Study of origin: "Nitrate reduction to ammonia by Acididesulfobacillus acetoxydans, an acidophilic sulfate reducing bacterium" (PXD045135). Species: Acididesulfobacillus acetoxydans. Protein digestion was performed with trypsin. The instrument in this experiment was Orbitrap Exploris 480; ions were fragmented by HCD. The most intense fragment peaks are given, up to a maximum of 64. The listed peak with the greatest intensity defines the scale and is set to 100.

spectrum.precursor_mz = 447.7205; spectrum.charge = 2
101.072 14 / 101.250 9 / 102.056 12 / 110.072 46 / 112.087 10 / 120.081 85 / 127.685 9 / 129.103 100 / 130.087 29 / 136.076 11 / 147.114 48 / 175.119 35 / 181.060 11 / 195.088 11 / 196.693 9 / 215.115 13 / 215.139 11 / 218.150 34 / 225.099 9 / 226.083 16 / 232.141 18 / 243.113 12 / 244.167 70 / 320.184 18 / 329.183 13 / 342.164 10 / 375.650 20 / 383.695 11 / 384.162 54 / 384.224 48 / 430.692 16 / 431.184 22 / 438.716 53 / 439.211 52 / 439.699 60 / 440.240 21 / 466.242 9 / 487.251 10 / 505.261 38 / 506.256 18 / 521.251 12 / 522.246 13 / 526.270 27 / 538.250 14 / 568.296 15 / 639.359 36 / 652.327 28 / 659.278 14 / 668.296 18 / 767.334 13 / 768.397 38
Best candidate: QNFGTEAK [near certain]
Share of listed intensity explained: 45%
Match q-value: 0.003
Order not shown by the fragments: G4-E6
Assignments:
147.114,y1 +K
218.150,y2 +A
505.261,y5 +GTE
652.327,y6 +F
383.695,y7^2+ +N
243.113,b2 +QN
129.103,y1-18
130.087,y1-17
329.183,y3-18
487.251,y5-18
225.099,b2-18
226.083,b2-17
659.278,b6-18
101.072,a1
215.115,a2
438.716,parent-18^2+
439.211,parent-17^2+
102.056,immonium E
120.081,immonium F